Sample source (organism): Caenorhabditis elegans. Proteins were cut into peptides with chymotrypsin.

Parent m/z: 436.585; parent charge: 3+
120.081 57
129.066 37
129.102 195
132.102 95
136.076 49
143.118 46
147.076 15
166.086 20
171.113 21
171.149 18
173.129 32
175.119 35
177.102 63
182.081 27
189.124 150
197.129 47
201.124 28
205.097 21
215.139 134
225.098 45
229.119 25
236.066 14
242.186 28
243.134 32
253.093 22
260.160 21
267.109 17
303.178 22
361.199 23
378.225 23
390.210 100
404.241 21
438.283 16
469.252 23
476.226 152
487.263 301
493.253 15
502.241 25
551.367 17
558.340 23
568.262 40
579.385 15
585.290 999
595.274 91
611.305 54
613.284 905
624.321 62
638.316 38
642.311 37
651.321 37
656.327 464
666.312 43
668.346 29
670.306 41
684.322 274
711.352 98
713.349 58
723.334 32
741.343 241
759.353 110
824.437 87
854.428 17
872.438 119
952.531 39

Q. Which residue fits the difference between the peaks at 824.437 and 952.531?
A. Observed 128.094, residue mass 128.095, matched to lysine (K).

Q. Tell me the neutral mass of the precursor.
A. 1306.733 Da; that is (m/z − 1.00728) times 3.

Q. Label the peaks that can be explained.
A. 487.263 is y4; 215.139 is a2; 390.210 is y3; 711.352 is y6; 824.437 is y7; 624.321 is y5; 952.531 is y8; 175.119 is y1; 243.134 is b2; 469.252 is y4-H2O; 303.178 is y2; 579.385 is b5-H2O

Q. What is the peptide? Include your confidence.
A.
* ELIKISHPSQR - 0.99

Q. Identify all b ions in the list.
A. b2.

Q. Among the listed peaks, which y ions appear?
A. y1, y2, y3, y4, y5, y6, y7 and y8.

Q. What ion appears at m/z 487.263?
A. mz=487.263; ion=y4; description=the last 4 residues (PSQR), charge 1+